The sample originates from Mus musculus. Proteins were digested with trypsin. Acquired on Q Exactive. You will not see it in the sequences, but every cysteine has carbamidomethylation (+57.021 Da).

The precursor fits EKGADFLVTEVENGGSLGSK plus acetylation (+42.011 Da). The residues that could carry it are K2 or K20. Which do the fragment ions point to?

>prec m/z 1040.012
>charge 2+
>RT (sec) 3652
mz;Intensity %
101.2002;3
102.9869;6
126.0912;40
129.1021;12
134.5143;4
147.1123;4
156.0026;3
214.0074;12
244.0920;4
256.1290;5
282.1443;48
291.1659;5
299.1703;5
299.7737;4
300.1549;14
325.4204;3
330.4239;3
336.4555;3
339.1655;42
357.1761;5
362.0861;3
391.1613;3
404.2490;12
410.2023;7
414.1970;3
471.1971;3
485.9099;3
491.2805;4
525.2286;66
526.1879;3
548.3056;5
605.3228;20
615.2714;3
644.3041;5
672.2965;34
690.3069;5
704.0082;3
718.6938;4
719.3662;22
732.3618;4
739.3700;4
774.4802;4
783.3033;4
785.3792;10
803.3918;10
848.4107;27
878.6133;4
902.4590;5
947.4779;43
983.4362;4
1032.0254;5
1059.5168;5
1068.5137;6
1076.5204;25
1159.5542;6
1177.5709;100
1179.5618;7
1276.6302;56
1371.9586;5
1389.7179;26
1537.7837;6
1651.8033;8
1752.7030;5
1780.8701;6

It is K2, and not K20, that fits y10+ at 947.4779, y12+ at 1177.5709 and y13+ at 1276.6302. With the modification at K2, the peptide reads EK(+42.01)GADFLVTEVENGGSLGSK.

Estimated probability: 0.99
What each peak is: 147.1123 (y1+); 291.1659 (y3+); 404.2490 (y4+); 491.2805 (y5+); 548.3056 (y6+); 605.3228 (y7+); 719.3662 (y8+); 848.4107 (y9+); 947.4779 (y10+); 1076.5204 (y11+); 1177.5709 (y12+); 1276.6302 (y13+); 1389.7179 (y14+); 1651.8033 (y16+); 300.1549 (b2+); 357.1761 (b3+); 690.3069 (b6+); 803.3918 (b7+); 902.4590 (b8+); 129.1021 (y1-H2O+); 1159.5542 (y12-H2O+); 282.1443 (b2-H2O+); 339.1655 (b3-H2O+); 410.2023 (b4-H2O+); 525.2286 (b5-H2O+); 672.2965 (b6-H2O+); 785.3792 (b7-H2O+); 244.0920 (internal EN); 299.1703 (internal K(+42.01)GA); 391.1613 (internal GADF); 414.1970 (internal K(+42.01)GAD); 126.0912 (immonium K(ac)-NH3)